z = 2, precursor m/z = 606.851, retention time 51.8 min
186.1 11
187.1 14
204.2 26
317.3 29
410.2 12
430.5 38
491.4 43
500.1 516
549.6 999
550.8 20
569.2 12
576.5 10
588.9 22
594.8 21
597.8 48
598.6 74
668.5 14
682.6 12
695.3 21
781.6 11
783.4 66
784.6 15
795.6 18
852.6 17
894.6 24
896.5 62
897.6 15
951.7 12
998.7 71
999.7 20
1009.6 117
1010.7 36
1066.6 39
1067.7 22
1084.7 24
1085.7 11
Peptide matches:
#1 DVPVRSEILGK | 0.99
Mods: none
Molecular formula: C53H93N15O17
Share of listed intensity explained: 82%
Residues whose order the peaks leave open: P3-E7
Fragment matches: {"549.6": "y10^2", "500.1": "y9^2", "1009.6": "b9", "998.7": "y9", "783.4": "b7", "896.5": "b8", "1066.6": "b10", "430.5": "y4", "1010.7": "b9 M+1", "317.3": "y3", "204.2": "y2", "1067.7": "b10 M+1", "999.7": "y9 M+1", "897.6": "b8 M+1", "186.1": "y2-H2O"}

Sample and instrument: Conditions of this sample: organism: Lentimonas sp; material: cells; extract: soluble proteins, in-gel tryptic digest. Cleavage enzyme: trypsin. Instrument: LTQ Orbitrap, CID. Fragment tolerance: 0.5 m/z.